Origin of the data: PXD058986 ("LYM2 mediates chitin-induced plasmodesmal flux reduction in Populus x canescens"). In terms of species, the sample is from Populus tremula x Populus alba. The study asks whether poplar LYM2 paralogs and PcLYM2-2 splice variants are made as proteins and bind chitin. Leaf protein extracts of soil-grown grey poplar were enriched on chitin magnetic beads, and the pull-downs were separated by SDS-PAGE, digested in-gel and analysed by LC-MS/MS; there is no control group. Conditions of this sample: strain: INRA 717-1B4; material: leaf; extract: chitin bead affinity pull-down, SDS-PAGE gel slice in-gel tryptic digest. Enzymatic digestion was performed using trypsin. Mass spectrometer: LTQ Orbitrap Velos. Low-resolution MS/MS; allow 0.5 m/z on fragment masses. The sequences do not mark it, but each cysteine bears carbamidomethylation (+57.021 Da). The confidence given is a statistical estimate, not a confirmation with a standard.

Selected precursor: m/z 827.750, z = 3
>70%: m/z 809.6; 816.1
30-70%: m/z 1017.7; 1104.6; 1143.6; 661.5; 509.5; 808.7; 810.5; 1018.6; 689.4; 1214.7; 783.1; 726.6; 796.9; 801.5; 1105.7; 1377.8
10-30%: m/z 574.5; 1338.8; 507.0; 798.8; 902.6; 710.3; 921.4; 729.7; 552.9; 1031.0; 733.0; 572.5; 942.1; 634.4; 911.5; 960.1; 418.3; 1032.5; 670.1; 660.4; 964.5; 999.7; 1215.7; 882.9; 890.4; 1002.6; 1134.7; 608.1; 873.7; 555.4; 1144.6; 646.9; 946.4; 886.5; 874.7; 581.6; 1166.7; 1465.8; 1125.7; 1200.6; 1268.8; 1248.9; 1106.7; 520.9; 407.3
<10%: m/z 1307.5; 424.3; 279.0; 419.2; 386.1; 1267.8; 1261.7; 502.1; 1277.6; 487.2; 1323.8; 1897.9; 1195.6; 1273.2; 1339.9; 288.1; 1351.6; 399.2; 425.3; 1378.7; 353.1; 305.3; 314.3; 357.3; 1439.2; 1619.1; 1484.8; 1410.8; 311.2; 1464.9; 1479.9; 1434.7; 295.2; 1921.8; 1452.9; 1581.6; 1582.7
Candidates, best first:
1. AACDELGVTLIAYSPM(+15.99)AQGVLTGK (confidence 0.99)
Explained intensity: 48%
Bond coverage: 12 of 23
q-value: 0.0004
Fragment matches: y(3) at 305.3; y(4) at 418.3; y(10)(2+) at 509.5; y(11)(2+) at 552.9; b(11)(2+) at 572.5; y(6) at 574.5; b(12)(2+) at 608.1; y(12)(2+) at 634.4; b(6) at 660.4; y(13)(2+) at 670.1; b(13)(2+) at 689.4; y(14)(2+) at 726.6; b(14)(2+) at 733.0; y(15)(2+) at 783.1; y(17)(2+) at 882.9; b(17)(2+) at 890.4; y(9)-H2O or y(18)-H2O(2+) at 902.6; y(18)(2+) at 911.5; y(10)-H2O at 999.7; a(10) at 1002.6; y(10) at 1017.7; y(10)+i at 1018.6; b(20)(2+) or y(20)(2+) at 1032.5; y(11) at 1104.6; y(11)+i at 1105.7; b(11)-H2O at 1125.7; b(11) at 1143.6; b(11)+i at 1144.6; b(12) at 1214.7; b(12)+i at 1215.7; y(12) at 1267.8; y(13) at 1338.8; y(13)+i at 1339.9; b(13) at 1377.8; b(13)+i at 1378.7; y(14)-NH3 at 1434.7; b(14) at 1464.9